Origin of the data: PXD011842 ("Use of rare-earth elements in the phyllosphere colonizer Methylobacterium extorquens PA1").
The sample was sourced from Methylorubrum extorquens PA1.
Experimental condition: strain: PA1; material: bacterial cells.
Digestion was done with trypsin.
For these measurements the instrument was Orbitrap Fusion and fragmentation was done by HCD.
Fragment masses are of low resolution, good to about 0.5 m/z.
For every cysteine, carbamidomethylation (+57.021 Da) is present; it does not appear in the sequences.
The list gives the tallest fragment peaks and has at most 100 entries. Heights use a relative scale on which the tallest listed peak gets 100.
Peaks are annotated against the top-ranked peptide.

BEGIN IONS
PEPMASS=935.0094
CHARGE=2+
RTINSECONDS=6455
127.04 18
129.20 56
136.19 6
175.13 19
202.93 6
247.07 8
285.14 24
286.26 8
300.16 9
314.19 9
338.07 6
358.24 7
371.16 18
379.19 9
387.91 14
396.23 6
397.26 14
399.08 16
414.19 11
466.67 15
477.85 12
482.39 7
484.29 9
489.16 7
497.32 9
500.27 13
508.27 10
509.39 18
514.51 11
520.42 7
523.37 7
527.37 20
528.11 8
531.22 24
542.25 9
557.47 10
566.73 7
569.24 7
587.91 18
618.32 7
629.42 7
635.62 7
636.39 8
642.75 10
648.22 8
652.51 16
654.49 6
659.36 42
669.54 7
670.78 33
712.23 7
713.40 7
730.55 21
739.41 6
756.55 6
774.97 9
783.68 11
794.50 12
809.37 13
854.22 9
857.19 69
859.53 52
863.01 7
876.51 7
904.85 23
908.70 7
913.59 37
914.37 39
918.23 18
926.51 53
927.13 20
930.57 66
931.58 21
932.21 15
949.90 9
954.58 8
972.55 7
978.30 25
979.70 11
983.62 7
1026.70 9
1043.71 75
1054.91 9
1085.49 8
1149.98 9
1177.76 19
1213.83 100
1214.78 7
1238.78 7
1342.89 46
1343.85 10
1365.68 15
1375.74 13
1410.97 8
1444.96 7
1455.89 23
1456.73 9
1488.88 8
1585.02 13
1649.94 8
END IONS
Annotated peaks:
ion	m/z
y12	1213.83
y10	1043.71
y16(2+)	857.19
y9	930.57
a1	129.20
y8	859.53
y13	1342.89
y6	659.36
y4	531.22
b2	285.14
y14	1455.89
y7	730.55
y9 13C	931.58
b4	527.37
y1	175.13
b4-18	509.39
b3-17	397.26
b7-17	809.37
y15	1585.02
b15(2+)	783.68
b3	414.19
y13 13C	1343.85
y14 13C	1456.73
y10-17	1026.70
y12 13C	1214.78
b3-18	396.23
Peptide call: (carb)-LKELEGLLAEAGALNER
Chance of being right: 75%
Runners-up: LK(carb)ELEGLLAEAGALNER [10%]